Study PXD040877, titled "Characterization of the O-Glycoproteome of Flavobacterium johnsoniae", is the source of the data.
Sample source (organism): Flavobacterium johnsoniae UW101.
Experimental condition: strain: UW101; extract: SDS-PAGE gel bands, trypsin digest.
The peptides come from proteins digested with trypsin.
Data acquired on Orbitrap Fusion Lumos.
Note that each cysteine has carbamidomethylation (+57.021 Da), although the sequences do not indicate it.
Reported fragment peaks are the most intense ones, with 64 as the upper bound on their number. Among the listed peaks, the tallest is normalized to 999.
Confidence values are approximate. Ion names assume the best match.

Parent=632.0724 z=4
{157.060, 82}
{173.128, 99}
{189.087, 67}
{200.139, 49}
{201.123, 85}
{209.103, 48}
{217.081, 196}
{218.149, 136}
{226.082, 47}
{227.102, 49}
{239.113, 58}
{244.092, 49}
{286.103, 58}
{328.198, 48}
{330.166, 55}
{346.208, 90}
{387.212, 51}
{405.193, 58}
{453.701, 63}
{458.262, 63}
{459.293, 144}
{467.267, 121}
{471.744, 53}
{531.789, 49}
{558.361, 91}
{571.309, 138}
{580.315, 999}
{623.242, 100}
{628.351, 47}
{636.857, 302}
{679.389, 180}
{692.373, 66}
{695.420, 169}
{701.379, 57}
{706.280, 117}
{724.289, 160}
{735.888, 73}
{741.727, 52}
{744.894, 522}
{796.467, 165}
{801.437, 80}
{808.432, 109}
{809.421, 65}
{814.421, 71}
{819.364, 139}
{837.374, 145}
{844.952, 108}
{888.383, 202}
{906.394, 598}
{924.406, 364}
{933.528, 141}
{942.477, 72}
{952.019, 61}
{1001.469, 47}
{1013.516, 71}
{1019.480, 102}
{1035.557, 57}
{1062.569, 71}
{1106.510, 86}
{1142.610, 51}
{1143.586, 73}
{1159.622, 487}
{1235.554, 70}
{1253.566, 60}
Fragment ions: y2 +AK = 218.15, y3 +Q = 346.21, y4 +L = 459.29, y5 +V = 558.36, y6 +H = 695.42, y7 +T = 796.47, y8 +H = 933.53, y8++ = 467.27, y9 +E = 1062.57, y9++ = 531.79, y10 +P = 1159.62, y10++ = 580.32, y10+++ = 387.21, y11++ +L = 636.86, y12++ +E = 701.38, y13++ +S = 744.89, y14++ +I = 801.44, y15++ +S = 844.95, y17++ +TL = 952.02, y22+++ = 809.42, b2 +[Acetyl]-GG = 157.06, b3 +E = 286.10, b6 +EAH = 623.24, b7 +T = 724.29, b8 +L = 837.37, b9 +S = 924.41, b12 +ISE = 1253.57, y2-H2O = 200.14, y2-NH3 = 201.12, y3-H2O = 328.20, y8-H2O++ = 458.26, y10-H2O++ = 571.31, y12-H2O++ = 692.37, y13-H2O++ = 735.89, b7-H2O = 706.28, b8-H2O = 819.36, b9-H2O = 906.39, b9-H2O++ = 453.70, b10-H2O = 1019.48, b11-H2O = 1106.51, b12-H2O = 1235.55, internal SE-CO = 189.09, internal AH = 209.10, internal SE = 217.08, internal PE = 227.10, internal HT = 239.11, internal ISE = 330.17
Proposed peptide: [Acetyl]-GGEEAHTLSISELPEHTHVLQAK
Estimated confidence: 55%
Other possibilities: another sequence or form, 45%